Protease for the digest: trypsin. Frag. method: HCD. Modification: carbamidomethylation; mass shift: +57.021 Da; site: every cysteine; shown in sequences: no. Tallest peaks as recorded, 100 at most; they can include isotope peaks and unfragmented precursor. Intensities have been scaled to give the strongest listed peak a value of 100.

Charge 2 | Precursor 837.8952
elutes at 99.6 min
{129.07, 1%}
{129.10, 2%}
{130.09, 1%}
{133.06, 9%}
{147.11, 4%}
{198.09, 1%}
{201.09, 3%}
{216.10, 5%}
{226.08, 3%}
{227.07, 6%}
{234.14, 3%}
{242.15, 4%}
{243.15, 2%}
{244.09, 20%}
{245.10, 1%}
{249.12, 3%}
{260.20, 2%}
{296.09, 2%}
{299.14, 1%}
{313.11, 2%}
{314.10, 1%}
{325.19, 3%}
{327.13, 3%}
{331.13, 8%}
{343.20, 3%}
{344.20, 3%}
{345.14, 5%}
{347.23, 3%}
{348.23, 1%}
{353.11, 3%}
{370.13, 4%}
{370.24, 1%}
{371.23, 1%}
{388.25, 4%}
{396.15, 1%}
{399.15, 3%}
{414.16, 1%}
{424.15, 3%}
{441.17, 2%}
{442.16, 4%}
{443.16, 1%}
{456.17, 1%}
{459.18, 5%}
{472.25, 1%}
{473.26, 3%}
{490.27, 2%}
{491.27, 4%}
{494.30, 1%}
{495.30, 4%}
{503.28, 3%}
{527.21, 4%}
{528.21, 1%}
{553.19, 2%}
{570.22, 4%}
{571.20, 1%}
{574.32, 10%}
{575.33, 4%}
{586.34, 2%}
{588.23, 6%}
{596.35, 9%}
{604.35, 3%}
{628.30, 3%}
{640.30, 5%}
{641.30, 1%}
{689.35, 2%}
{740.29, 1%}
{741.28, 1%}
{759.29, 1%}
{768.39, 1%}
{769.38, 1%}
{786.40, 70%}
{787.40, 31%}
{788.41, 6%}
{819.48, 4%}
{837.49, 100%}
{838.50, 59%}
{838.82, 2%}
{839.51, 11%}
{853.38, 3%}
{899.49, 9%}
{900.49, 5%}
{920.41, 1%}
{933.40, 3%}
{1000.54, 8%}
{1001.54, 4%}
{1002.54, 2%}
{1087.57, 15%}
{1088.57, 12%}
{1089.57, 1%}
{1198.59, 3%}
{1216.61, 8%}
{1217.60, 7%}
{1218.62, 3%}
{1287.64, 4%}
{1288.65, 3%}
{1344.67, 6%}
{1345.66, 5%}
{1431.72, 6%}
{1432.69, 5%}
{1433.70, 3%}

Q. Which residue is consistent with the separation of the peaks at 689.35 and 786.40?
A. A gap of 97.05 fits proline (P), residue mass 97.05.

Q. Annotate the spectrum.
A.
mz,ion
147.11,y1
260.20,y2
388.25,y3
503.28,y4
574.32,y5
689.35,y6
786.40,y7
899.49,y8
1000.54,y9
1087.57,y10
1216.61,y11
1287.64,y12
1344.67,y13
1431.72,y14
244.09,b2
331.13,b3
459.18,b5
588.23,b6
129.10,y1-H2O
130.09,y1-NH3
370.24,y3-H2O
371.23,y3-NH3
768.39,y7-H2O
769.38,y7-NH3
1198.59,y11-H2O
226.08,b2-H2O
227.07,b2-NH3
313.11,b3-H2O
314.10,b3-NH3
370.13,b4-H2O
441.17,b5-H2O
442.16,b5-NH3
570.22,b6-H2O
571.20,b6-NH3
216.10,a2
129.07,internal GA
201.09,internal AE
242.15,internal QL
345.14,internal SGAE
399.15,internal PDAD
527.21,internal PDADQ
640.30,internal PDADQL
245.10,b2 isotope
443.16,b5-NH3 isotope
528.21,internal PDADQ isotope
575.33,y5 isotope
641.30,internal PDADQL isotope
787.40,y7 isotope
788.41,y7 2nd isotope
900.49,y8 isotope
1001.54,y9 isotope
1002.54,y9 2nd isotope
1088.57,y10 isotope
1089.57,y10 2nd isotope
1217.60,y11 isotope
1288.65,y12 isotope

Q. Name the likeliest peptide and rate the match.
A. DQSGAESTIPDADQLK
Confidence: 98%

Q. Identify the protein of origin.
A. Centrosomal protein of 290 kDa (CEP290, O15078), residues 2367 to 2382.

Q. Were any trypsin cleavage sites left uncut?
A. No, none.

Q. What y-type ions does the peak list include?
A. y1, y2, y3, y4, y5, y6, y7, y8, y9, y10, y11, y12, y13 and y14.